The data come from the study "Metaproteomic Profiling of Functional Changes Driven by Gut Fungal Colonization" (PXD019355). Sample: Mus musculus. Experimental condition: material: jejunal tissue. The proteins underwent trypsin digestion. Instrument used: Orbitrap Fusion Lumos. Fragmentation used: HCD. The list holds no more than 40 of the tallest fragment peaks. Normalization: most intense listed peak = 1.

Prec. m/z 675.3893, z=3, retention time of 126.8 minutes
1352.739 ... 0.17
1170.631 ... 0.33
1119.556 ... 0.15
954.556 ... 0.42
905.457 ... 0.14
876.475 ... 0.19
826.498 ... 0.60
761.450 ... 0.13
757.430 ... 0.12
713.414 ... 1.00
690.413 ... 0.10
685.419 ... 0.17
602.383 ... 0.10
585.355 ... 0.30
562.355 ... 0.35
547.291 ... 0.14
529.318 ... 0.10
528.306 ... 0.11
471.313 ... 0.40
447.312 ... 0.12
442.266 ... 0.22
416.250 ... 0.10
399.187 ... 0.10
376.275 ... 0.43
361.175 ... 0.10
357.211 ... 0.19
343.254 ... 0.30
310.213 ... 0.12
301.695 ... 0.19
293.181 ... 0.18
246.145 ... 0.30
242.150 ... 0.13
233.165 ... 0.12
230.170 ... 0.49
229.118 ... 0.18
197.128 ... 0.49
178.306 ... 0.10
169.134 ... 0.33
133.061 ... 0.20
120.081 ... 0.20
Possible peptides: {"(tmt)-LQNQLQTDLSVIPVIN": "very high, 99%"}
Modified residues: a TMT 6/10/11-plex tag on the N-terminus; Calculated monoisotopic mass: 2023.1516 Da; Precursor error: -2.8 ppm; Explained intensity: 64%; Backbone bonds with an ion: 10 of 15; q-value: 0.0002; From protein: Aminopeptidase N (Anpep, P97449); Residues: 641-656; Organism: Mus musculus; Peptide ends: one end was not made by the enzyme
Annotation: 713.414 [b4], 826.498 [b5], 230.170 [whole tag], 197.128 [int(PV)], 954.556 [b6], 471.313 [b2], 1170.631 [b8], 169.134 [int(PV-CO)], 585.355 [b3], 343.254 [b1], 246.145 [y2], 442.266 [y4], 133.061 [y1], 229.118 [y2-NH3], 685.419 [a4], 1352.739 [b10-H2O], 242.150 [int(QL)], 310.213 [int(VIP)]